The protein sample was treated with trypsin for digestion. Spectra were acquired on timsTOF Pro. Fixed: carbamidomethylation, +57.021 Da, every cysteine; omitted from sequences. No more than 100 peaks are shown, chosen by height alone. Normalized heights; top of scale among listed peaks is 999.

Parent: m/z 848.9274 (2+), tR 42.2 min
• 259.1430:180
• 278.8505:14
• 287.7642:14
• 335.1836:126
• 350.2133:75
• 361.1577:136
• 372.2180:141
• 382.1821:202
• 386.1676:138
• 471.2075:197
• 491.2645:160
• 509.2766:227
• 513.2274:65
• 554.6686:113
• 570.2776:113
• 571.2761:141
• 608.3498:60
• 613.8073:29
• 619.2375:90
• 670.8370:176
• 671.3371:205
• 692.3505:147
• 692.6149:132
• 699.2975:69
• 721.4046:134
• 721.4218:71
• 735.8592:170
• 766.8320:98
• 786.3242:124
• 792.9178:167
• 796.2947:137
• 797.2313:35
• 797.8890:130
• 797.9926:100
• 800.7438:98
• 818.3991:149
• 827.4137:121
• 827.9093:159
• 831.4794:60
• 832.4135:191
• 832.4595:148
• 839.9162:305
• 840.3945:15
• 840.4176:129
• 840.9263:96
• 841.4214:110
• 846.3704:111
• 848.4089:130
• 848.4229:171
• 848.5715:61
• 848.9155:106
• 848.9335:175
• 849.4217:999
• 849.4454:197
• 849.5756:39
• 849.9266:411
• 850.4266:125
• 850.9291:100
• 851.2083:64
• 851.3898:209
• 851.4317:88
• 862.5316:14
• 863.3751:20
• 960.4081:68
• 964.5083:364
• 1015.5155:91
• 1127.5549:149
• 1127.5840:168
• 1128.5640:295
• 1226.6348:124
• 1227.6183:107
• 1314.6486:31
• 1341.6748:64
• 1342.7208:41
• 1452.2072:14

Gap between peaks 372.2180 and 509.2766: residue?
Subtraction gives 137.0586, which matches the residue mass of histidine (H) (137.0589).

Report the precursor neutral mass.
Taking the proton mass 1.00728 off the m/z and then multiplying by 2 gives 1695.840 Da.

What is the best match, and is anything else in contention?
* NLENVYDQIVHPQK (0.99)

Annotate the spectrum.
964.5083 = y8+; 839.9162 = p-H2O++; 509.2766 = y4+; 671.3371 = y11++ iso1; 471.2075 = b4+; 670.8370 = y11++; 1127.5840 = y9+; 491.2645 = y4-H2O+; 832.4595 = y7-NH3+; 372.2180 = y3+; 840.4176 = p-H2O++ iso1; 1226.6348 = y10+; 570.2776 = b5+; 841.4214 = p-H2O++ iso3; 840.9263 = p-H2O++ iso2; 350.2133 = int. IVH; 721.4218 = y6+; 608.3498 = y5+

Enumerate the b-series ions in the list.
b4 and b5.